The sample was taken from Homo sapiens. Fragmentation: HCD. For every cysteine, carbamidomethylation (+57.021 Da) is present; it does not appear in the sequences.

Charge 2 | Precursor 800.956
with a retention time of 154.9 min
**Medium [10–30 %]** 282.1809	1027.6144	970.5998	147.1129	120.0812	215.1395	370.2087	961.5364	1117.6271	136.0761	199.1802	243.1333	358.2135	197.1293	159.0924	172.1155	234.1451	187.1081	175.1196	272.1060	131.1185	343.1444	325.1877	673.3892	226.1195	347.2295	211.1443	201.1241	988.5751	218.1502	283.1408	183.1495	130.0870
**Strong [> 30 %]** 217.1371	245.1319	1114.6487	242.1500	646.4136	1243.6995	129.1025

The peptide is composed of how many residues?
15 residues long.

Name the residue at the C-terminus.
That is lysine (K).

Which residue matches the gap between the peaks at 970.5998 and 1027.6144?
That is a gap of 57.0146, so it matches glycine (G) (residue mass 57.0215).

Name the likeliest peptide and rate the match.
MLIESGPQVSLVLSK
Certainty: 0.99

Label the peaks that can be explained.
* 147.11 = y(1)+
* 234.15 = y(2)+
* 347.23 = y(3)+
* 646.41 = y(6)+
* 970.60 = y(9)+
* 1027.61 = y(10)+
* 1114.65 = y(11)+
* 1243.70 = y(12)+
* 245.13 = b(2)+
* 358.21 = b(3)+
* 129.10 = y(1)-H2O+
* 130.09 = y(1)-NH3+
* 217.14 = a(2)+
* 187.11 = VS internal
* 201.12 = SL internal
* 215.14 = IE-CO internal
* 226.12 = PQ internal
* 243.13 = IE internal
* 283.14 = GPQ internal
* 325.19 = PQV internal

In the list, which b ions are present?
b2 and b3.

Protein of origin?
CD177 antigen (CD177, Q8N6Q3), residues 60 to 74.